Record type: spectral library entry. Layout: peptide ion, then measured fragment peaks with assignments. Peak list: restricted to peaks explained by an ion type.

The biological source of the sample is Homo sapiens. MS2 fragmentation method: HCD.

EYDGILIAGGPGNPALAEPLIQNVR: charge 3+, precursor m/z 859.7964
136.076|4 Imm-Y
169.097|9 internal PA
175.119|15 y1
183.150|11 internal PL-CO
211.145|11 internal PL
243.110|4 internal QN
265.119|4 a2
269.125|9 internal PGN
282.183|4 internal PAL
286.141|4 internal DGI
420.259|11 y7++
447.154|5 b4-H2O
516.292|10 y4
560.235|5 b5-H2O
578.245|11 b5
629.373|12 y5
663.334|5 a6
673.321|9 b6-H2O
691.329|11 b6
742.456|5 y6
804.410|10 b7
839.511|100 y7
968.553|28 y8
1039.587|37 y9
1152.676|24 y10
1257.618|5 b13
1320.751|20 y12
Match probability: 99%